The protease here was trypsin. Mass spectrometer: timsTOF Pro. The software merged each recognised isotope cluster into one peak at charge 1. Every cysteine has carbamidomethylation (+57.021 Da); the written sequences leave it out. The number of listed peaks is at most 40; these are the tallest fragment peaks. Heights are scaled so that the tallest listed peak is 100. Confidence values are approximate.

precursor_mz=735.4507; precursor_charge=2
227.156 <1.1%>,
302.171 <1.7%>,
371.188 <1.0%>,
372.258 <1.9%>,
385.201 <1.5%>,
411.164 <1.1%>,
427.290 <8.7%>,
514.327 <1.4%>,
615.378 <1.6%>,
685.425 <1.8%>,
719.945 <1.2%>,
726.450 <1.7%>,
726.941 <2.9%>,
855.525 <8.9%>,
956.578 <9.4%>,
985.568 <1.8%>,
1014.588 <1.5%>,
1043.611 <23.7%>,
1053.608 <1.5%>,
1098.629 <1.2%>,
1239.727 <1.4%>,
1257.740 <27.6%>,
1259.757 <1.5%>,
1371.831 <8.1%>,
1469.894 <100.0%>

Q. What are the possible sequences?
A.
* VLK[hydroxyisobutyryl]STGIEAIKPK: high

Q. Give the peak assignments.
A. parent = 1469.894, y11 = 1257.740, y10 = 1043.611, y9 = 956.578, y8 = 855.525, b3 = 427.290, parent-NH3²⁺ = 726.941, y3 = 372.258, b9 = 985.568, y6 = 685.425, K[hydroxyisobutyryl]S internal = 302.171, parent-H2O²⁺ = 726.450, b5 = 615.378, b4 = 514.327, y11-H2O = 1239.727, b10 = 1098.629

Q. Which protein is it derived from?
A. Complement factor H (Cfh, P06909), residues 754 to 766.

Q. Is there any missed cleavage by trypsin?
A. Zero.

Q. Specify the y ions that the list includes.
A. y3, y6, y8, y9, y10 and y11.